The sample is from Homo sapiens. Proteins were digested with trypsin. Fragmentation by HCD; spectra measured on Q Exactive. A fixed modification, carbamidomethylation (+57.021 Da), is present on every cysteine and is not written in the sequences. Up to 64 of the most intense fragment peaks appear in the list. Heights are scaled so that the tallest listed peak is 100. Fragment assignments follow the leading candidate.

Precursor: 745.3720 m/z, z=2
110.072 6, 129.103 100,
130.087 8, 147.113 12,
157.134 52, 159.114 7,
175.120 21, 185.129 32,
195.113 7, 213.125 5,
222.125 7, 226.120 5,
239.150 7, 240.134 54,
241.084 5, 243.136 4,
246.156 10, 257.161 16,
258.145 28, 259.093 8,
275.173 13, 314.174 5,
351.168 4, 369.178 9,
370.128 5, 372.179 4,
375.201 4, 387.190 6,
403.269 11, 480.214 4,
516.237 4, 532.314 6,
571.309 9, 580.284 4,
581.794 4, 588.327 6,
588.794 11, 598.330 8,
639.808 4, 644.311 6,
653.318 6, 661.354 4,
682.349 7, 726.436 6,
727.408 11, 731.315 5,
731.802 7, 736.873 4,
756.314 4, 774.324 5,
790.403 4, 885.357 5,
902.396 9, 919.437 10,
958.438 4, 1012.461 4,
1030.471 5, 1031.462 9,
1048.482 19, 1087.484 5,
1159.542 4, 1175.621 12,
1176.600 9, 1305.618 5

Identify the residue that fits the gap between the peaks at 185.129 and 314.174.
The spacing of 129.045 matches glutamate (E), whose residue mass is 129.043.

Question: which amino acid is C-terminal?
K, lysine.

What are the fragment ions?
147.113 is y1 +K, 275.173 is y2 +Q, 403.269 is y3 +K, 532.314 is y4 +E, 661.354 is y5 +E, 790.403 is y6 +E, 919.437 is y7 +E, 1048.482 is y8 +E, 588.794 is y9++ +K, 1305.618 is y10 +E, 653.318 is y10++, 185.129 is b2 +AL, 314.174 is b3 +E, 571.309 is b5 +KE, 958.438 is b8 +EEE, 1087.484 is b9 +E, 129.103 is y1-H2O, 130.087 is y1-NH3, 257.161 is y2-H2O, 258.145 is y2-NH3, 387.190 is y6-NH3++, 902.396 is y7-NH3, 1030.471 is y8-H2O, 1031.462 is y8-NH3, 516.237 is y8-NH3++, 1159.542 is y9-NH3, 580.284 is y9-NH3++, 644.311 is y10-H2O++, 682.349 is b6-H2O, 157.134 is a2, 736.873 is precursor-NH3++, 241.084 is internal EE-H2O, 243.136 is internal LE, 259.093 is internal EE

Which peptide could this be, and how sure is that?
ALEKEEEEEKQK
P(correct): 99%